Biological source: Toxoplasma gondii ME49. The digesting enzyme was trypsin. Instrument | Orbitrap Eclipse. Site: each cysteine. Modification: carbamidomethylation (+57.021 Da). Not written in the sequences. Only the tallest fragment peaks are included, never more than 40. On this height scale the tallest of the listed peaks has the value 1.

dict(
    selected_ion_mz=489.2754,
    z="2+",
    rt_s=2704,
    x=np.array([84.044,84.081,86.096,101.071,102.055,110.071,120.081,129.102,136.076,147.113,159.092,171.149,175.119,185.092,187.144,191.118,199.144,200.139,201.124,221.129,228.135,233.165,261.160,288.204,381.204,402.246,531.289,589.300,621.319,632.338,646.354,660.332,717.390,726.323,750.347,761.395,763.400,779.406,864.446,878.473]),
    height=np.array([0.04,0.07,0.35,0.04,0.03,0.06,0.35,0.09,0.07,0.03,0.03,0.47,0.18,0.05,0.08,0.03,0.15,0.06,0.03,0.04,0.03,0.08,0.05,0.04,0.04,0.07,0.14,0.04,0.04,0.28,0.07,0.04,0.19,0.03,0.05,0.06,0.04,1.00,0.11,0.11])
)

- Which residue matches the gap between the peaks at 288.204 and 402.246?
  Subtraction gives 114.042, which matches the residue mass of asparagine (N) (114.043).

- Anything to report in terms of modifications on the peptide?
  The answer is no.

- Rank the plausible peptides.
  VVFTENLR - 0.99

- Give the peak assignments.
    175.12 y1
  288.20 y2
  402.25 y3
  531.29 y4
  632.34 y5
  779.41 y6
  878.47 y7
  199.14 b2
  761.40 y6-H2O
  381.20 y6-H2O^2+
  171.15 a2
  200.14 internal NL-CO
  228.14 internal NL
  84.04 E-H2O immonium
  86.10 L/I immonium
  102.06 E immonium
  120.08 F immonium

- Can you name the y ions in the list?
  y1, y2, y3, y4, y5, y6 and y7.

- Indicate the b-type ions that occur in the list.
  b2.

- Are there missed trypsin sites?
  The peptide contains none.

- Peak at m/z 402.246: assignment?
  The annotation at m/z 402.246 is y3, which stands for the last 3 residues (NLR), charge 1+.